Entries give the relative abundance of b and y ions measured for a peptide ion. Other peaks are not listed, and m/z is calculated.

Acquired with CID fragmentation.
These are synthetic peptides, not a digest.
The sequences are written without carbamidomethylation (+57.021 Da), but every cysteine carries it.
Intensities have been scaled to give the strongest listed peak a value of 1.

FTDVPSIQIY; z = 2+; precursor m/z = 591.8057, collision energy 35
720.393 <1.000> = y6;
463.219 <0.620> = b4;
1001.530 <0.220> = b9;
760.388 <0.190> = b7;
888.446 <0.180> = b8;
423.224 <0.170> = y3;
364.150 <0.080> = b3;
182.081 <0.070> = y1;
295.165 <0.070> = y2;
560.271 <0.060> = b5;
623.340 <0.030> = y5;
249.123 <0.020> = b2;
647.304 <0.020> = b6;
536.308 <0.010> = y4

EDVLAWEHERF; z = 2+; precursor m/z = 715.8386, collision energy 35
633.299 <1.000> = b10^2;
903.411 <0.780> = y6;
974.448 <0.590> = y7;
593.804 <0.580> = y9^2;
588.289 <0.440> = y4;
544.270 <0.240> = y8^2;
451.230 <0.160> = y3;
344.145 <0.150> = b3;
1087.532 <0.150> = y8;
322.187 <0.130> = y2;
487.728 <0.110> = y7^2;
651.317 <0.110> = y10^2;
528.266 <0.090> = b5;
980.447 <0.090> = b8;
452.209 <0.080> = y6^2;
245.077 <0.070> = b2;
457.229 <0.060> = b4;
843.388 <0.060> = b7;
1109.490 <0.050> = b9;
490.727 <0.030> = b8^2;
555.249 <0.020> = b9^2;
1186.600 <0.020> = y9;
1265.591 <0.020> = b10

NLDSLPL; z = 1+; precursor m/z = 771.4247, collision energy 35
543.277 <1.000> = b5;
430.193 <0.070> = b4;
343.161 <0.050> = b3;
640.330 <0.050> = b6;
544.298 <0.040> = y5;
228.134 <0.020> = b2;
229.155 <0.020> = y2;
342.239 <0.010> = y3

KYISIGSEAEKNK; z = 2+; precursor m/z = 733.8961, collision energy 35
669.849 <1.000> = y12^2;
862.427 <0.880> = y8;
1062.543 <0.670> = y10;
1175.627 <0.370> = y11;
605.366 <0.300> = b5;
1078.542 <0.300> = b10;
975.511 <0.220> = y9;
1206.636 <0.220> = b11;
1338.690 <0.190> = y12;
660.843 <0.180> = b12^2;
588.317 <0.170> = y11^2;
589.330 <0.150> = y5;
805.405 <0.150> = y7;
405.250 <0.130> = b3;
878.462 <0.110> = b8;
389.251 <0.100> = y3;
261.156 <0.090> = y2;
531.775 <0.090> = y10^2;
492.282 <0.080> = b4;
949.499 <0.080> = b9;
662.387 <0.070> = b6;
292.166 <0.060> = b2;
518.293 <0.060> = y4;
718.373 <0.050> = y6;
1320.679 <0.050> = b12;
603.822 <0.030> = b11^2;
749.419 <0.030> = b7;
431.717 <0.020> = y8^2;
475.253 <0.020> = b9^2;
488.259 <0.020> = y9^2

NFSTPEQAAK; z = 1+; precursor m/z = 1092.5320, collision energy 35
643.341 <1.000> = y6;
831.421 <0.290> = y8;
744.389 <0.150> = y7;
978.489 <0.130> = y9;
417.246 <0.100> = y4;
946.427 <0.090> = b9;
875.389 <0.070> = b8;
804.352 <0.050> = b7;
676.294 <0.020> = b6;
546.288 <0.010> = y5

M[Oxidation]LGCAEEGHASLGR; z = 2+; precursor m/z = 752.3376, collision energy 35
622.278 <1.000> = y12^2;
697.374 <0.896> = y7;
1026.496 <0.521> = y10;
432.257 <0.500> = y4;
826.417 <0.500> = y8;
955.459 <0.500> = y9;
503.294 <0.458> = y5;
1072.419 <0.396> = b10;
1243.548 <0.333> = y12;
1001.382 <0.250> = b9;
640.353 <0.229> = y6;
678.259 <0.188> = b6;
1272.535 <0.188> = b12;
593.767 <0.146> = y11^2;
1186.527 <0.146> = y11;
345.224 <0.125> = y3;
807.301 <0.125> = b7;
261.127 <0.104> = b2;
478.179 <0.104> = b4;
513.752 <0.104> = y10^2;
1159.451 <0.104> = b11;
549.216 <0.083> = b5;
665.282 <0.083> = b13^2;
864.323 <0.083> = b8;
1329.556 <0.083> = b13;
232.140 <0.062> = y2;
318.148 <0.062> = b3;
413.712 <0.062> = y8^2;
636.771 <0.062> = b12^2;
1356.632 <0.062> = y13;
580.229 <0.021> = b11^2

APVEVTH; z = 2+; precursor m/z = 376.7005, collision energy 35
341.182 <1.000> = y6^2;
584.304 <0.420> = y5;
356.193 <0.180> = y3;
485.235 <0.180> = y4;
169.097 <0.120> = b2;
292.656 <0.110> = y5^2;
268.166 <0.080> = b3;
156.077 <0.040> = y1;
397.208 <0.030> = b4;
681.357 <0.030> = y6;
257.124 <0.020> = y2;
597.324 <0.020> = b6;
496.277 <0.010> = b5

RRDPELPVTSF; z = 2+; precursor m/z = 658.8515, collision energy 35
889.467 <1.000> = y8;
550.287 <0.670> = y5;
428.236 <0.550> = b3;
576.312 <0.340> = b10^2;
313.210 <0.170> = b2;
767.416 <0.170> = b6;
482.272 <0.140> = b8^2;
253.118 <0.130> = y2;
384.212 <0.100> = b6^2;
354.166 <0.080> = y3;
432.738 <0.080> = b7^2;
663.371 <0.060> = y6;
525.289 <0.050> = b4;
532.796 <0.050> = b9^2;
1004.494 <0.040> = y9;
327.670 <0.030> = b5^2;
963.537 <0.030> = b8;
792.414 <0.020> = y7;
1151.617 <0.020> = b10;
1160.595 <0.020> = y10

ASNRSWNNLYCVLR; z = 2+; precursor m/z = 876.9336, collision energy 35
1324.647 <1.000> = y10;
1051.535 <0.700> = y8;
1578.748 <0.700> = b13;
823.449 <0.600> = y6;
1237.615 <0.600> = y9;
710.365 <0.575> = y5;
1206.565 <0.550> = b10;
937.492 <0.500> = y7;
1043.502 <0.475> = b9;
547.302 <0.350> = y4;
797.899 <0.325> = y12^2;
841.415 <0.325> = y13^2;
740.878 <0.275> = y11^2;
930.418 <0.275> = b8;
1465.664 <0.275> = b12;
816.375 <0.250> = b7;
429.220 <0.225> = b4;
789.878 <0.200> = b13^2;
702.332 <0.175> = b6;
1366.596 <0.175> = b11;
516.253 <0.125> = b5;
288.203 <0.100> = y2;
387.271 <0.100> = y3;
522.255 <0.100> = b9^2;
603.786 <0.100> = b10^2;
619.311 <0.075> = y9^2;
683.802 <0.075> = b11^2;
733.336 <0.075> = b12^2;
465.712 <0.050> = b8^2;
662.827 <0.050> = y10^2;
469.250 <0.025> = y7^2;
526.271 <0.025> = y8^2

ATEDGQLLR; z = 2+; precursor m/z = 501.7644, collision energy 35
830.437 <1.000> = y7;
701.394 <0.880> = y6;
586.367 <0.570> = y5;
288.203 <0.540> = y2;
401.287 <0.540> = y3;
415.722 <0.480> = y7^2;
466.246 <0.410> = y8^2;
417.162 <0.320> = b4;
175.119 <0.300> = y1;
173.092 <0.260> = b2;
828.410 <0.200> = b8;
529.346 <0.150> = y4;
715.326 <0.150> = b7;
602.242 <0.120> = b6;
474.183 <0.090> = b5;
302.135 <0.070> = b3